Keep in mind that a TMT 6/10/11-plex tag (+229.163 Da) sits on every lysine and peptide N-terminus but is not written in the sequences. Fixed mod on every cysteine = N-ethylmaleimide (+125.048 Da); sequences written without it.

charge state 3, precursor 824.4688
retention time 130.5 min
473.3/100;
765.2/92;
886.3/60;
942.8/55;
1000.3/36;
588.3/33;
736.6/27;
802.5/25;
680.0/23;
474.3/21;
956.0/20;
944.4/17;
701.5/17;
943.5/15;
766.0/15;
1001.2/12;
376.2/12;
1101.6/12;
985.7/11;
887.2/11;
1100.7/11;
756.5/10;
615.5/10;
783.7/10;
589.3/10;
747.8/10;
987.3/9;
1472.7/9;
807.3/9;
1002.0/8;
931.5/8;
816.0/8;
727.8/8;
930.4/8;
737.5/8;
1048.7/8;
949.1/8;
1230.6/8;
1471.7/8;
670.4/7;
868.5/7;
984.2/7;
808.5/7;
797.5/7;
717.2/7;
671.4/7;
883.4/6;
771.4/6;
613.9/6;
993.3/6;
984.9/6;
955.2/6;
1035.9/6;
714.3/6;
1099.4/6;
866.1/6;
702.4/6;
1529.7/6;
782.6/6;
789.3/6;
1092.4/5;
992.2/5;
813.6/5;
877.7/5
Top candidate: PFTQNLGLEELGIELDPK 0.99
PTMs: only the fixed ones
Chemical formula: C107[13C]8H185N23[15N]2O34
Error: +4.9 ppm
Intensity explained: 58%
Cleavages seen: 11 of 17
Protein: Dihydrolipoyl dehydrogenase, mitochondrial (Dld, O08749)
Location: 317-334
Protein's organism: Mus musculus
Annotated peaks: y1 (376.2) | y2 (473.3) | y3 (588.3) | y4 (701.5) | y6 (943.5) | y12++ (771.4) | y15++ (949.1) | b6 (930.4) | b8 (1100.7) | b9++ (615.5) | b10++ (680.0) | b11 (1471.7) | b11++ (736.6) | b12++ (765.2) | b14++ (886.3) | b15++ (942.8) | b16++ (1000.3) | b17++ (1048.7) | y3 iso1 (589.3) | y4 iso1 (702.4)

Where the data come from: Biological source: Mus musculus. Digest: trypsin. Acquisition details: instrument LTQ Orbitrap Velos, fragmentation CID. MS2 resolution: low (0.5 m/z tolerance).